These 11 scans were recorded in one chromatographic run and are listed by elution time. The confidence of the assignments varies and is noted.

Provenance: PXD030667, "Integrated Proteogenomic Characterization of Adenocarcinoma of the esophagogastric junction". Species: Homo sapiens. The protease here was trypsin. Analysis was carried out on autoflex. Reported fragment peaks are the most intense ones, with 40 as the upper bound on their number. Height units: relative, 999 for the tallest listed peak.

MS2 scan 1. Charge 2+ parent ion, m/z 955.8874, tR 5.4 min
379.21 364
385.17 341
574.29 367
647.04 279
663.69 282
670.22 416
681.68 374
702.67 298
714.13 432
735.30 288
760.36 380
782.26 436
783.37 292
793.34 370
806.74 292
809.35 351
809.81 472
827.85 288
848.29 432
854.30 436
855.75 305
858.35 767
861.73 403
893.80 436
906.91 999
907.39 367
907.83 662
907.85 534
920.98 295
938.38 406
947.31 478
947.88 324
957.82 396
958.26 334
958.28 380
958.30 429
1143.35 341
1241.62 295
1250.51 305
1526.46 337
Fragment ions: 574.29: y5-18; 670.22: b6; 783.37: y7-17; 809.81: b15-17^2+; 854.30: b8; 906.91: precursor-98^2+
Likeliest peptide: KGS(ph)DSDPSQEAHSQTEK (0.25); alternatively KGSDS(ph)DPSQEAHSQTEK (0.25); alternatively NSSC(cam)GGGISSS(ph)SSSRGGSAK selected as M+1 (0.05); alternatively none of these (0.45)

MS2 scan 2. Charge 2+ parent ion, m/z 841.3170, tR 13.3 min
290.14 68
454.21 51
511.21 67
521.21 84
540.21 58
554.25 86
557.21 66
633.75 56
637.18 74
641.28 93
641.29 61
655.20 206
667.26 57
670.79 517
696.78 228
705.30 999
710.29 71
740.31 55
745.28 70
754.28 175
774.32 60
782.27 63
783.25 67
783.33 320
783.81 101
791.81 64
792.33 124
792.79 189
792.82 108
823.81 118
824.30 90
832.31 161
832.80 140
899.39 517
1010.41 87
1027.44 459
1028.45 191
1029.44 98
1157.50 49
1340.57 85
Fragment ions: 290.14: y2; 554.25: y4; 557.21: b6-98; 637.18: b6-18; 641.29: y5; 655.20: b6; 670.79: y12^2+; 705.30: y13-98^2+; 745.28: y13-18^2+; 754.28: y13^2+; 783.25: b7; 792.33: precursor-98^2+; 832.31: precursor-18^2+; 832.80: precursor-17^2+; 899.39: y8; 1010.41: y9-17; 1027.44: y9; 1340.57: y12
Likeliest peptide: SSS(ph)PSEQGSNSTYDR (0.98)

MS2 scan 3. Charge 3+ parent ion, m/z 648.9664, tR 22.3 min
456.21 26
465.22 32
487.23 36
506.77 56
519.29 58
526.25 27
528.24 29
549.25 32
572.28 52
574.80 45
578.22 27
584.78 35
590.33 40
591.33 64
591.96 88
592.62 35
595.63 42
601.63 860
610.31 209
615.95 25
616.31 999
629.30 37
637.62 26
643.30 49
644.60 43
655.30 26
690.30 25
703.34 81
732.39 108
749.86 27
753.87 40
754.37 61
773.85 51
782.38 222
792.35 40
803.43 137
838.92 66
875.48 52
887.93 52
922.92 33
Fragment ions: 519.29: y5; 574.80: y12^2+; 590.33: y6; 616.31: precursor-98^3+; 629.30: b13-98^2+; 643.30: precursor-17^3+; 703.34: y14^2+; 732.39: y8; 753.87: y15^2+; 754.37: y15^2+ iso1; 782.38: y16^2+; 803.43: y9; 838.92: y17^2+
Likeliest peptide: TS(ph)LGTEQHHAAAAASVASR (0.65); alternatively T(ph)SLGTEQHHAAAAASVASR (0.35)

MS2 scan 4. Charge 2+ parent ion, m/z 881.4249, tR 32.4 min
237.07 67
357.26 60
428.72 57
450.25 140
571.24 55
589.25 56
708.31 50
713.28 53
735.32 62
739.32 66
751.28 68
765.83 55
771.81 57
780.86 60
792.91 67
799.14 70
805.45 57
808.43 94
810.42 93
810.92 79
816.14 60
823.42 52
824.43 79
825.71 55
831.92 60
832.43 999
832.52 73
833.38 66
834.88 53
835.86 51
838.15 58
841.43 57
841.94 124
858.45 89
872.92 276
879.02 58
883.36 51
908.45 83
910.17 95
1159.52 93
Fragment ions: 428.72: b8-98^2+; 450.25: y4; 808.43: y8; 832.43: precursor-98^2+; 872.92: precursor-17^2+; 1159.52: y11
Likeliest peptide: GFLERPSS(ph)ASTVTTTK (0.30); alternatively GFLERPS(ph)SASTVTTTK (0.15); alternatively GFLERPSSAS(ph)TVTTTK (0.05); alternatively none of these (0.50)

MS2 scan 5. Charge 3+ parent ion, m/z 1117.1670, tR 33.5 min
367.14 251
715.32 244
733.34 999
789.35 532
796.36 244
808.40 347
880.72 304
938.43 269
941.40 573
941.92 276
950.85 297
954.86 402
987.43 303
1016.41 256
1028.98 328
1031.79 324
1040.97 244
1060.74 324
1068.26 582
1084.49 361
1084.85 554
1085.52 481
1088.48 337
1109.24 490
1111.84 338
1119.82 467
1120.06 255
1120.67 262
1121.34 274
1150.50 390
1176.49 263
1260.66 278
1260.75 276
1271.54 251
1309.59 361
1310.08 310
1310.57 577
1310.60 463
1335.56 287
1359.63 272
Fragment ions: 789.35: b8; 808.40: y6; 941.40: y15^2+; 1271.54: b24^2+; 1335.56: b25^2+; 1359.63: y11-18
Likeliest peptide: SGLSC(cam)QVGSATSHPVSC(cam)QEPIDEDQRIS(ph)PK (0.60); alternatively none of these (0.40)

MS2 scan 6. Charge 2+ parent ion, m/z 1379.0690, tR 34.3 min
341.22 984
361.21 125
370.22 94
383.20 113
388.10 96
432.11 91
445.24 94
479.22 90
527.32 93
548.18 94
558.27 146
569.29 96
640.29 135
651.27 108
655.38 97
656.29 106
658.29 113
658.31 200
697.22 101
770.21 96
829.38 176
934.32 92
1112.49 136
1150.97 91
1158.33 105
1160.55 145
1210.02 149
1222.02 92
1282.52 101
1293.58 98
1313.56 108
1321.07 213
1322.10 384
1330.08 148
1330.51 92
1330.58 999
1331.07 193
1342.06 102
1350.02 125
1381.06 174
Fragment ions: 341.22: y3; 527.32: y5; 640.29: b6-18; 655.38: y6; 658.29: b6; 829.38: b8; 1112.49: b11-98; 1330.08: precursor-98^2+
Likeliest peptide: EKDVADGNVS(ph)DFDNEEEEQSVPPK (0.90)

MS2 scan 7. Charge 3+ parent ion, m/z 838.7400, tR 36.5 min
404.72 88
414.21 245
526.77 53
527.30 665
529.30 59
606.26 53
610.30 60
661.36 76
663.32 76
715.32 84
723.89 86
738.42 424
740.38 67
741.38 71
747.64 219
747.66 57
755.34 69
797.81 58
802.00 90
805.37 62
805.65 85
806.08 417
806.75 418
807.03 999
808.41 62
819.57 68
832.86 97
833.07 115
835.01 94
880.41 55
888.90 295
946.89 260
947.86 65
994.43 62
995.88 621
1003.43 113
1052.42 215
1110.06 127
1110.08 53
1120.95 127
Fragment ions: 723.89: y15^2+; 738.42: y8; 740.38: y22^3+; 806.08: precursor-98^3+; 833.07: precursor-17^3+; 880.41: b16-17^2+; 888.90: b16^2+; 1110.06: y22^2+
Likeliest peptide: KS(ph)PTM(ox)EQAVQTASAHLPAPAAVGR (0.45); alternatively none of these (0.55)

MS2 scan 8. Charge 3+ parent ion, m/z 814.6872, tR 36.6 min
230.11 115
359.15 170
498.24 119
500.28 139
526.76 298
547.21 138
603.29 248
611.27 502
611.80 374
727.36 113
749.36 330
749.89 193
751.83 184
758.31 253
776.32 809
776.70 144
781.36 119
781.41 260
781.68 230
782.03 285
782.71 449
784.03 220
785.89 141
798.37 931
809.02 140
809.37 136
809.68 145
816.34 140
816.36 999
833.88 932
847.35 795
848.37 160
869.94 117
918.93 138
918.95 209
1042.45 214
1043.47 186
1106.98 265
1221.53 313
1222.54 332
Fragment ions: 230.11: b2; 359.15: b3; 500.28: y4; 749.36: y13-98^2+; 758.31: b7-18; 776.32: b7; 782.03: precursor-98^3+; 798.37: y13^2+; 809.02: precursor-17^3+; 833.88: y14^2+; 847.35: b8; 869.94: y16-98^2+; 918.93: y16^2+; 1042.45: y18^2+; 1106.98: y19^2+; 1221.53: precursor^2+
Likeliest peptide: TQESC(cam)GIAPLT(ph)PSQS(ph)PKPEVR (0.50); alternatively TQESC(cam)GIAPLTPS(ph)QS(ph)PKPEVR (0.30); alternatively TQESC(cam)GIAPLT(ph)PS(ph)QSPKPEVR (0.10)

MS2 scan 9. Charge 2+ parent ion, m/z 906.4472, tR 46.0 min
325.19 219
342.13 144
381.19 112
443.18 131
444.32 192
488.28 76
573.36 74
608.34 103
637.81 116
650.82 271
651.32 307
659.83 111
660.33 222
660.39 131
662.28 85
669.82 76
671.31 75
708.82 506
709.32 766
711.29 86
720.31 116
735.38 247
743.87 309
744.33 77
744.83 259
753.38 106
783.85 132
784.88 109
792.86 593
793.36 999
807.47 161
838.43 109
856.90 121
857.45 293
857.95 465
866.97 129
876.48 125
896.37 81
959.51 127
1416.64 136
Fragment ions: 342.13: int. PDE; 443.18: int. PDET; 444.32: y4; 573.36: y5; 608.34: b6; 659.83: y12-98^2+; 660.39: y6; 671.31: b13-98^2+; 708.82: y12^2+; 709.32: y12^2+ iso1; 711.29: b13-18^2+; 720.31: b13^2+; 743.87: y14-98^2+; 744.33: y13^2+; 783.85: y14-18^2+; 792.86: y14^2+; 793.36: y14^2+ iso1; 807.47: y7; 838.43: b8; 856.90: y15^2+; 857.45: precursor-98^2+; 857.95: precursor-98^2+ iso1; 876.48: y8-98; 1416.64: y12
Likeliest peptide: VKPAPDETS(ph)FSEALLK (0.98)

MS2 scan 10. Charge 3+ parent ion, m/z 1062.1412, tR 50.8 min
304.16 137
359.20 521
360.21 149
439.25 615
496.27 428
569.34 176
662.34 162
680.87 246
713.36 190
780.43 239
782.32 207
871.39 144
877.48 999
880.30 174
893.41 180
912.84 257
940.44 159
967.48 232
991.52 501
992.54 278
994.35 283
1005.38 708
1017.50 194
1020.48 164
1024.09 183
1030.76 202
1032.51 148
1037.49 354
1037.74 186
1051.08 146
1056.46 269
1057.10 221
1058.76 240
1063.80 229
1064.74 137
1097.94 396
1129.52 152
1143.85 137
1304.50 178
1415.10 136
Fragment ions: 359.20: y3; 439.25: y8^2+; 496.27: y9^2+; 569.34: y5; 680.87: y13^2+; 780.43: y7; 782.32: b8-98; 877.48: y8; 880.30: b8; 967.48: y18^2+; 991.52: y9; 994.35: b9; 1056.46: precursor-17^3+
Likeliest peptide: S(ph)GSDPQDINEQEESEVNAIANPPNPLPSR (0.45); alternatively SGS(ph)DPQDINEQEESEVNAIANPPNPLPSR (0.40)

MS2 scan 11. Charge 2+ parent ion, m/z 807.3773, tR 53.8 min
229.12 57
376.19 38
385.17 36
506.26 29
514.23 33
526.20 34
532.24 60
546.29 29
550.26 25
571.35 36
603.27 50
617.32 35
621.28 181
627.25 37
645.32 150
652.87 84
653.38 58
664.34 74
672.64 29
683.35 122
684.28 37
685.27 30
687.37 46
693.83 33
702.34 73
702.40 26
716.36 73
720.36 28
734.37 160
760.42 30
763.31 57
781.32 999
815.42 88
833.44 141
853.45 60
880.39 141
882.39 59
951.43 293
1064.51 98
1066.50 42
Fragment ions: 229.12: b2; 376.19: b3; 526.20: y4; 532.24: b5-18; 550.26: b5; 627.25: y5; 645.32: b6-18; 683.35: y7-98; 684.28: y6; 716.36: b7-18; 734.37: b7; 763.31: y7-18; 781.32: y7; 815.42: b8-18; 833.44: b8; 853.45: y9-98; 880.39: y8; 951.43: y9; 1064.51: y10
Likeliest peptide: IDFSSIAVPGTSS(ph)PR (0.80); alternatively IDFSSIAVPGTS(ph)SPR (0.20)